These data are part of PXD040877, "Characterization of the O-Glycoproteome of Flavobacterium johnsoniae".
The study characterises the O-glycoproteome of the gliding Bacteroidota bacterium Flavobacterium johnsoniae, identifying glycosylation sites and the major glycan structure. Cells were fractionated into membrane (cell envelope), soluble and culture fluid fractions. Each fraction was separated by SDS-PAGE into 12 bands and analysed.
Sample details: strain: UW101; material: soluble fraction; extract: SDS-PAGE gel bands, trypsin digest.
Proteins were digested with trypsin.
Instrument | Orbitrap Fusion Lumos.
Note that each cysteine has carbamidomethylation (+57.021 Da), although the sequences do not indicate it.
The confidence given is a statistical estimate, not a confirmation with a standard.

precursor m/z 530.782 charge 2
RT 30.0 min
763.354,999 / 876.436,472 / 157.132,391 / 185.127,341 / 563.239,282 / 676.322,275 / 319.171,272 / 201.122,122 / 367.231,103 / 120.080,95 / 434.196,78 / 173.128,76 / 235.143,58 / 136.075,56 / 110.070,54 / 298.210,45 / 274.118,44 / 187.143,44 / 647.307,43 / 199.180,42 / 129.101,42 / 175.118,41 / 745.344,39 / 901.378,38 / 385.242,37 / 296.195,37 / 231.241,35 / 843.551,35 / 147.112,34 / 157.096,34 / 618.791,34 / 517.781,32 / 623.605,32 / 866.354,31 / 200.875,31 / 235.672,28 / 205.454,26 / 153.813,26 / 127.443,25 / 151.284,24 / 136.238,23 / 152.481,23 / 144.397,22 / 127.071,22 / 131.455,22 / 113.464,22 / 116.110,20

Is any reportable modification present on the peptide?
Yes, the peptide carries deamidation on N7.

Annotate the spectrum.
- a2, 157.132
- IS-CO internal, 173.128
- y1, 175.118
- b2, 185.127
- IS internal, 201.122
- b3, 298.210
- y3, 319.171
- b4-H2O, 367.231
- b4, 385.242
- y4, 434.196
- y5, 563.239
- y6, 676.322
- y7-H2O, 745.344
- y7, 763.354
- y8, 876.436

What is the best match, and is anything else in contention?
ALISIEN[+0.9840]GSR
Estimated confidence: high